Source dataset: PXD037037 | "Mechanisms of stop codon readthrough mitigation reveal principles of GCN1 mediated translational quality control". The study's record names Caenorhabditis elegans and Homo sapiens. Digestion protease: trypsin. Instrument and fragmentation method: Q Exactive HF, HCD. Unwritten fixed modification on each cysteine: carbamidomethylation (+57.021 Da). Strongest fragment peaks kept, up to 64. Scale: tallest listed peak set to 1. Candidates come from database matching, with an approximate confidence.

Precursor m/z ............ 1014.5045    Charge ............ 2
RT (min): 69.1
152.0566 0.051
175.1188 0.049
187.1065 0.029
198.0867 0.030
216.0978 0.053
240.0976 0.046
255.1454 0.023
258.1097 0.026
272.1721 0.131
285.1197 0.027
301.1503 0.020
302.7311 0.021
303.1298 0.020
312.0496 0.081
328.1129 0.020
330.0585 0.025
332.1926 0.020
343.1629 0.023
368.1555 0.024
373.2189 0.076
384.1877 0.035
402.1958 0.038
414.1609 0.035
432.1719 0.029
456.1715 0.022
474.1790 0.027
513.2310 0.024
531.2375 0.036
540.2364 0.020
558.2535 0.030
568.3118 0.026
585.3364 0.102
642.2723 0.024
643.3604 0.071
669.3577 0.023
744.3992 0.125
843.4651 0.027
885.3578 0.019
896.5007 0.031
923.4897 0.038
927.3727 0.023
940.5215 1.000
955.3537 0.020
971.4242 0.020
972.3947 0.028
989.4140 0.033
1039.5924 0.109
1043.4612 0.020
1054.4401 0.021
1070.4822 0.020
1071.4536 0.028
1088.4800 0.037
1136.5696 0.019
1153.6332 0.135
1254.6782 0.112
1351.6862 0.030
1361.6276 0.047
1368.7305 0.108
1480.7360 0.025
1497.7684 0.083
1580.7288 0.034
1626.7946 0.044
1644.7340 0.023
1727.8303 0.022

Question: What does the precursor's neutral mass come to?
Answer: The expression (m/z − 1.00728) × 2 evaluates to 2026.994 Da.

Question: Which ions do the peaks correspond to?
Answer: 175.12 [y1], 272.17 [y2], 373.22 [y3], 643.36 [y6], 744.40 [y7], 843.47 [y8], 940.52 [y9], 1039.59 [y10], 1153.63 [y11], 1254.68 [y12], 1368.73 [y13], 1497.77 [y14], 1626.79 [y15], 1727.83 [y16], 187.11 [b2], 301.15 [b3], 402.20 [b4], 531.24 [b5], 989.41 [b9], 1088.48 [b10], 255.15 [y2-NH3], 568.31 [y5-H2O], 923.49 [y9-NH3], 1351.69 [y13-NH3], 1480.74 [y14-NH3], 384.19 [b4-H2O], 513.23 [b5-H2O], 642.27 [b6-H2O], 972.39 [b9-NH3], 1070.48 [b10-H2O], 1071.45 [b10-NH3], 198.09 [internal NT-H2O], 216.10 [internal NT], 285.12 [internal SNT-H2O], 303.13 [internal SNT], 432.17 [internal SNTE], 474.18 [internal NTEE]

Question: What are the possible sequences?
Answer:
1. VSNTEENTNVPVTGNVTPR - 0.99

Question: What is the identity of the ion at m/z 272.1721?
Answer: m/z: 272.1721 | Ion: y2 | Description: the last 2 residues (PR), charge 1+

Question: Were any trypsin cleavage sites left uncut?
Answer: It has none.